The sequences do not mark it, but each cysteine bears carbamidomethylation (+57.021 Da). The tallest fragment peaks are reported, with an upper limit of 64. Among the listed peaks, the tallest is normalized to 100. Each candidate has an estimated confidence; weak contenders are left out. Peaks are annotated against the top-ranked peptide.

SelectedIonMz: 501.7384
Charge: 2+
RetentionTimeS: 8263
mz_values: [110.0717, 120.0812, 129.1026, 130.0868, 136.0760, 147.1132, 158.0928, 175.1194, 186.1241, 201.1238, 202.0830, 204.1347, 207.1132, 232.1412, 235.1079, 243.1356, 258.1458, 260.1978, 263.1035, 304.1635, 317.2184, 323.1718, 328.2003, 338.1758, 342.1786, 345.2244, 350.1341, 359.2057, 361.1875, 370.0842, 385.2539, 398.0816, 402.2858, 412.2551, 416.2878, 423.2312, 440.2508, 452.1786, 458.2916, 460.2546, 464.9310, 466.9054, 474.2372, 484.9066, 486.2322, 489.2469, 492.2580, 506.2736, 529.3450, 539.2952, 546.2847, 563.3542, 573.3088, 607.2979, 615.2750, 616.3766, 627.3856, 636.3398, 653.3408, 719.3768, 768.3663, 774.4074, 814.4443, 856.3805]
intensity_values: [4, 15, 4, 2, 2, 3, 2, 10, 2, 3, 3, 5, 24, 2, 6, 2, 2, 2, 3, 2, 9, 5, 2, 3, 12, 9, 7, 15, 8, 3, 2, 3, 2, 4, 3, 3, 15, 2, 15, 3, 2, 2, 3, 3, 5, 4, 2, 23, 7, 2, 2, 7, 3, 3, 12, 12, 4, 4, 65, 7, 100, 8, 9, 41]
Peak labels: y(1) (175.12), y(3) (359.21), y(4) (506.27), y(5) (653.34), y(6) (768.37), b(2) (235.11), b(3) (350.13), y(1)-NH3 (158.09), y(3)-NH3 (342.18), y(4)-NH3 (489.25), a(2) (207.11), int. FD (263.10), imm. F (120.08)
Interpretation: SFDFFPSR (99%)
Mods: none
Mass error: +1.6 ppm
Bond coverage: 5 of 7
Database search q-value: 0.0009
Organism: Toxoplasma gondii

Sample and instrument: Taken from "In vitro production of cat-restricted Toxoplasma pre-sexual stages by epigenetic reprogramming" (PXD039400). The study's record names Homo sapiens and Toxoplasma gondii RH. Experimental condition: strain: RH AP2XII-1 mAID / AP2XI-2 mAID; material: infected human foreskin fibroblast cells; genotype: AP2XII-1 and AP2XI-2 conditional double knockdown (auxin-inducible degron); treatment: indole-3-acetic acid (AP2 depletion); time: 48 h; medium: DMEM with 10% fetal bovine serum. Cleavage enzyme: trypsin. Mass spectrometer used: Q Exactive HF.